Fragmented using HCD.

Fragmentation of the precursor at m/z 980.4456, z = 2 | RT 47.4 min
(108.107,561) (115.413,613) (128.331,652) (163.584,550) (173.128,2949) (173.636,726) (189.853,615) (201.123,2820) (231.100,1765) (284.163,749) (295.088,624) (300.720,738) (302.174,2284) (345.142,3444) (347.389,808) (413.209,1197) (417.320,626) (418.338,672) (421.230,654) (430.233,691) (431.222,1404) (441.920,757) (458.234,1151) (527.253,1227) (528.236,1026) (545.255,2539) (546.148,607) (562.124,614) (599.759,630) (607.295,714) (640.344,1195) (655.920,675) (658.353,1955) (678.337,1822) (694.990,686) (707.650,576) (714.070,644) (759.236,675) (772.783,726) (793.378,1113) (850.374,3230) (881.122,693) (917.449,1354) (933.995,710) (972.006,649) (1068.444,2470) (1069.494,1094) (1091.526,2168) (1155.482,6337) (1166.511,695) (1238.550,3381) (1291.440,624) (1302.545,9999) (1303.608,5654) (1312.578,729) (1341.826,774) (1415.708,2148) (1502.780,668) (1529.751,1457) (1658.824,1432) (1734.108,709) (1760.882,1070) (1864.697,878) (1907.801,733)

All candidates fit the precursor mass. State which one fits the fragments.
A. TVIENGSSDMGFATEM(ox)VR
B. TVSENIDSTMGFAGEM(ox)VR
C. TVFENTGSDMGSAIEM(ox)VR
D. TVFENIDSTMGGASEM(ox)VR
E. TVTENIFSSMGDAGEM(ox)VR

Choice E (TVTENIFSSMGDAGEM(ox)VR). Matched b and y fragment ions: 3 for A, 4 for B, 2 for C, 2 for D and 12 for E.

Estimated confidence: near certain, 99%
Peak annotations: y12 = 1302.545; y11 = 1155.482; TEN internal = 345.142; y12-CH4SO = 1238.550; y8 = 850.374; a2 = 173.128; b2 = 201.123; b5 = 545.255; y10 = 1068.444; b3 = 302.174; b6 = 658.353; y6 = 678.337; TE internal = 231.100; b4 = 431.222; b5-H2O = 527.253; b4-H2O = 413.209; b6-H2O = 640.344; b5-NH3 = 528.236; b3-H2O = 284.163; y5 = 607.295; y3 = 421.230